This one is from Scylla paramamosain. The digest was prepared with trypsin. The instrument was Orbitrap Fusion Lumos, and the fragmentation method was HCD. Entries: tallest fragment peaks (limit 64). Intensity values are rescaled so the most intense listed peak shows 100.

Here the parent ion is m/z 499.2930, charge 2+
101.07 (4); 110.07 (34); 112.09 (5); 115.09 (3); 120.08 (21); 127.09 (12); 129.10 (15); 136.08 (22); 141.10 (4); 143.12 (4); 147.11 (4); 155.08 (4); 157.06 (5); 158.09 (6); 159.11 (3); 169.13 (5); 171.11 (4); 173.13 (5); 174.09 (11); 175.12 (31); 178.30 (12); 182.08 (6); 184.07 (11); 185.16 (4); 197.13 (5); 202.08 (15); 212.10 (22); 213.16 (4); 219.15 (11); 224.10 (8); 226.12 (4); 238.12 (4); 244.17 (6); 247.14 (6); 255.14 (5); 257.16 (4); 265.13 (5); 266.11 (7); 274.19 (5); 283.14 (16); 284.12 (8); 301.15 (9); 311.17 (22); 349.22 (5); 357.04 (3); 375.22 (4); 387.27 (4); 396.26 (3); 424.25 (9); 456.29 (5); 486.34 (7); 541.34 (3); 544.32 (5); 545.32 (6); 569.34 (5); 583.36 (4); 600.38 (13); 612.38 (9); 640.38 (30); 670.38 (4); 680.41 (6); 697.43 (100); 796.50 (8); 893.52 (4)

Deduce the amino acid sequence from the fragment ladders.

The neutral mass calculated from the precursor m/z 499.2930 and charge 2+ is 996.571 Da.

The y-ion series, read from the C-terminus, with a start of 19.018 (water plus a proton):
y1 175.12: +156.10 = R
y2 274.19: +99.07 = V
y3 387.27: +113.08 = L/I
y4 486.34: +99.07 = V
y5 600.38: +114.04 = N
y6 697.43: +97.05 = P
y7 796.50: +99.07 = V
Step from the final y ion to the whole peptide (MH+): 201.08 = perhaps N + S (order unknown)

Reading the b ions from the N-terminus, with a proton (1.007) as the start:
b2 202.08: +201.07 = perhaps N + S (order unknown)
b3 301.15: +99.07 = V

From these steps alone: [gap 201.07]VPNVLVR. Each L may be isoleucine.

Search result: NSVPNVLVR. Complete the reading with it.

201.07: NS, 201.075 by calculation
Whole peptide: calculated 996.572 Da, measured 996.571.

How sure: almost certain, 99%
Marked peaks:
| m/z | ion |
|---|---|
| 112.09 | immonium R-NH3 |
| 158.09 | y1-NH3 |
| 169.13 | internal VP-CO |
| 174.09 | a2 |
| 175.12 | y1 |
| 184.07 | b2-H2O |
| 185.16 | internal VL-CO |
| 197.13 | internal VP |
| 202.08 | b2 |
| 212.10 | internal PN |
| 213.16 | internal VL |
| 257.16 | y2-NH3 |
| 274.19 | y2 |
| 283.14 | b3-H2O |
| 284.12 | b3-NH3 |
| 301.15 | b3 |
| 311.17 | internal VPN |
| 349.22 | y6^2 |
| 387.27 | y3 |
| 424.25 | internal PNVL |
| 486.34 | y4 |
| 583.36 | y5-NH3 |
| 600.38 | y5 |
| 680.41 | y6-NH3 |
| 697.43 | y6 |
| 796.50 | y7 |